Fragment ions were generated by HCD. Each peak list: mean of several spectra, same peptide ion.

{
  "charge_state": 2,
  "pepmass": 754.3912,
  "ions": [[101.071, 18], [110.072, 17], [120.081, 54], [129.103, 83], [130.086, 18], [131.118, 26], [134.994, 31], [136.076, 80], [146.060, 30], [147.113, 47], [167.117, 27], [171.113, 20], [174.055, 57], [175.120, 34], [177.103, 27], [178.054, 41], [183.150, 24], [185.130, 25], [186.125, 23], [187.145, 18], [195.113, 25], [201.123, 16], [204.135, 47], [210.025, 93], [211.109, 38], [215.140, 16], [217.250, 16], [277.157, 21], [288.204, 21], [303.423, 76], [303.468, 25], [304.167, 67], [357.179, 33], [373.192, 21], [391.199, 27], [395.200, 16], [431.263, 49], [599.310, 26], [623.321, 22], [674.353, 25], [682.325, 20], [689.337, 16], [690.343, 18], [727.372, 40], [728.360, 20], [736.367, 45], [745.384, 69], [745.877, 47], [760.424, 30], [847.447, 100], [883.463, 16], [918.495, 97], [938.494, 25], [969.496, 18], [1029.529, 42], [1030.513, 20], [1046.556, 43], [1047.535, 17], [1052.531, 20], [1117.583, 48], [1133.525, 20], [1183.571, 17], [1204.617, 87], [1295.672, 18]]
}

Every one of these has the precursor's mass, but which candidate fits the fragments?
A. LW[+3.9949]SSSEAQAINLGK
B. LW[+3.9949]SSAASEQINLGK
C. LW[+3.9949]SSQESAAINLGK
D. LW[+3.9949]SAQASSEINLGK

Best fit: D
Matched b and y ions per candidate: 8 for A, 8 for B, 8 for C and 10 for D.

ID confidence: near certain, 99%
Assignments:
147.113  y1 +K
204.135  y2 +G
431.263  y4 +NL
760.424  y7 +SEI
918.495  y9 +AS
1046.556  y10 +Q
1117.583  y11 +A
1204.617  y12 +S
304.167  b2 +LW[+3.9949]
391.199  b3 +S
129.103  y1-H2O
130.086  y1-NH3
186.125  y2-H2O
1029.529  y10-NH3
689.337  y13-NH3^2
373.192  b3-H2O
745.384  p-H2O^2
745.877  p-NH3^2
357.179  int EIN
101.071  immonium Q